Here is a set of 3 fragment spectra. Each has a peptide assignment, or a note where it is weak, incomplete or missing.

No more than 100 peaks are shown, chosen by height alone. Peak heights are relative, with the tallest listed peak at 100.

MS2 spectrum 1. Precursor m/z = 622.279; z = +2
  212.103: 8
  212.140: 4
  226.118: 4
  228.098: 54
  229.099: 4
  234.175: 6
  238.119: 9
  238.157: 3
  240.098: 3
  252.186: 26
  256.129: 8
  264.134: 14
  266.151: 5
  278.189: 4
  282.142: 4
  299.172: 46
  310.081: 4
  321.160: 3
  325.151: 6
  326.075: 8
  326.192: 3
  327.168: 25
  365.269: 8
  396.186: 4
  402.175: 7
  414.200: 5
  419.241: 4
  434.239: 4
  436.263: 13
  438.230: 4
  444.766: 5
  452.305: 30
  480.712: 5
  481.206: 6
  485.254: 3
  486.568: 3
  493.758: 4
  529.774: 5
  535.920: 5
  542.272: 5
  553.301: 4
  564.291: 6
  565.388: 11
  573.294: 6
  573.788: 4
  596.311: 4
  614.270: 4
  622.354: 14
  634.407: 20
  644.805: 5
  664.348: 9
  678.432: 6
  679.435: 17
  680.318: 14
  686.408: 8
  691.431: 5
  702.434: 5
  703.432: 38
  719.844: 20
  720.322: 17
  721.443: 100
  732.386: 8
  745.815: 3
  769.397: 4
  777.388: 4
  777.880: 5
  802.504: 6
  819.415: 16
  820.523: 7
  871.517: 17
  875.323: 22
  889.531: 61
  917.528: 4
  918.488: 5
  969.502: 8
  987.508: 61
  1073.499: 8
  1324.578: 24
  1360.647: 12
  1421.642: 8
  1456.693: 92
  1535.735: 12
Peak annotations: y2 (252.186) | y3 (365.269) | y4 (452.305) | y5 (565.388) | y6 (732.386) | y7 (819.415) | y8 (918.488) | b3 (326.075) | y2-H2O (234.175) | y6-H3PO4 (634.407) | y7-H3PO4 (721.443) | y9-H3PO4 (987.508) | y10-H3PO4 2+ (529.774) | b3-H3PO4 (228.098) | b4-H3PO4 (327.168) | b5-H3PO4 (414.200) | precursor-H3PO4 2+ (573.294) | S[Phospho]ISL internal (481.206) | b3-H3PO4 13C (229.099)
Match: SAS[Phospho]VSS[Phospho]ISLTK[Label:2H(4)]
Probability: 95%
Not ruled out: S[Phospho]ASVSS[Phospho]ISLTK[Label:2H(4)] [5%]
The peaks do not settle the modification site.
Molecular formula: C45H80[2H]4N12O24P2
Precursor neutral mass: 1242.543 Da

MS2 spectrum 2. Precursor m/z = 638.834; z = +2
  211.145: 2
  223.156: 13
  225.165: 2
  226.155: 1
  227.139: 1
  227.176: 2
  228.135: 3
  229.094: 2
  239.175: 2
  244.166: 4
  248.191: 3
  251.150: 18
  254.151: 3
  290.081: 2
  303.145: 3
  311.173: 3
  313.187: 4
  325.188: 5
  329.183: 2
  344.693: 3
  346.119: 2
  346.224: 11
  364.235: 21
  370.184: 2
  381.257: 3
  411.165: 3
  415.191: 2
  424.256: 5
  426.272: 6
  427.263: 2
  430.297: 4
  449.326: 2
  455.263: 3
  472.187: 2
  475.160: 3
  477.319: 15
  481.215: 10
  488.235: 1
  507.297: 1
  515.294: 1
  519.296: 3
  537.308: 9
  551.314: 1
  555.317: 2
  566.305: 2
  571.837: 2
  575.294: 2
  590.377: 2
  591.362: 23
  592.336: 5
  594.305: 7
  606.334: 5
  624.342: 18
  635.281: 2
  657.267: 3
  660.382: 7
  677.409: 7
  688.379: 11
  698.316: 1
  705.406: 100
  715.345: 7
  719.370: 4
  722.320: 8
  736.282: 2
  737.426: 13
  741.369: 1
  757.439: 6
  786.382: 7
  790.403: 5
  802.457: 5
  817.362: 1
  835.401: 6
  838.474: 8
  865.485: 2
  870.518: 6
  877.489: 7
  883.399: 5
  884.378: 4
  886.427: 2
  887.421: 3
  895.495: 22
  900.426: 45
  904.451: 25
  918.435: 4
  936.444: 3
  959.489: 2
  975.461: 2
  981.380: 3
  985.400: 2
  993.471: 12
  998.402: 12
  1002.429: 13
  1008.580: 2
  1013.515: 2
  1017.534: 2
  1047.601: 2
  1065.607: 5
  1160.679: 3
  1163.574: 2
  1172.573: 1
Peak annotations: y3 (381.257) | y5 (635.281) | y6 (722.320) | y7 (835.401) | y8 (936.444) | y9 (993.471) | y11 (1163.574) | y3-NH3 (364.235) | y5-H3PO4 (537.308) | y6-H3PO4 (624.342) | y7-H3PO4 (737.426) | y8-H3PO4 (838.474) | y8-H2O (918.435) | y9-H3PO4 (895.495) | y9-H2O (975.461) | y9-H2O 2+ (488.235) | y10-H3PO4 (1008.580) | y11-H3PO4 (1065.607) | b5-H2O (424.256) | GLG internal (228.135) | GLGT internal (329.183)
Match: LGLGTLSS[Phospho]SLSR[Label:13C(6)]
Probability: 40%
Not ruled out: LGLGTLSSS[Phospho]LSR[Label:13C(6)] [30%]; LGLGTLS[Phospho]SSLSR[Label:13C(6)] [20%]; LGLGTLSSSLS[Phospho]R[Label:13C(6)] [5%]
The peaks do not settle the modification site.
Precursor neutral mass: 1275.653 Da

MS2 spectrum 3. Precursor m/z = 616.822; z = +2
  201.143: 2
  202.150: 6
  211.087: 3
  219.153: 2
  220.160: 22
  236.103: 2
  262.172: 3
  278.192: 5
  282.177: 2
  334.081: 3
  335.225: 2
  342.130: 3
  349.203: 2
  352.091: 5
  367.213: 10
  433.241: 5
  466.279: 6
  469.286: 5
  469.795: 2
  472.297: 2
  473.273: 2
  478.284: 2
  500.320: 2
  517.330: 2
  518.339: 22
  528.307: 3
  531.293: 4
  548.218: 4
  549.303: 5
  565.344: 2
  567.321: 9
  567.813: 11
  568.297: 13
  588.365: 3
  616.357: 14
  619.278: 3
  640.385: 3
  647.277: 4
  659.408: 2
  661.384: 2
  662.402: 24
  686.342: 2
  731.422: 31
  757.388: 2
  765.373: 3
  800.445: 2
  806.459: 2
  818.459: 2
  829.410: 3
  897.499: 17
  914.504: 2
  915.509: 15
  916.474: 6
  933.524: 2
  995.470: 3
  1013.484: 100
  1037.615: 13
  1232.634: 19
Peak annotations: y3 (367.213) | y4 (466.279) | y5 (565.344) | y6 (662.402) | y9 (1013.484) | b2 (220.160) | y2-H2O (262.172) | y3-H2O (349.203) | y7-H3PO4 (731.422) | y8-H3PO4 (818.459) | y9-H3PO4 (915.509) | y9-H2O (995.470) | b2-H2O (202.150) | precursor (1232.634) | PSS[Phospho]-H2O internal (334.081) | PSS[Phospho] internal (352.091) | PSS[Phospho]PVV internal (647.277)
Match: SK[Label:2H(4)]PSS[Phospho]PVVSEK[Label:2H(4)]
Probability: 95%
Molecular formula: C49H78[2H]8N13O21P
Precursor neutral mass: 1231.629 Da

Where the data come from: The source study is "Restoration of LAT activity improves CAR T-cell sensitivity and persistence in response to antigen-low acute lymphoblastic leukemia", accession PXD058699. The sample is from Homo sapiens. Peptides were produced with trypsin as the protease. Instrument used: Q Exactive HF-X. Processing: isotope clusters collapsed and converted to charge 1; other peaks left as measured.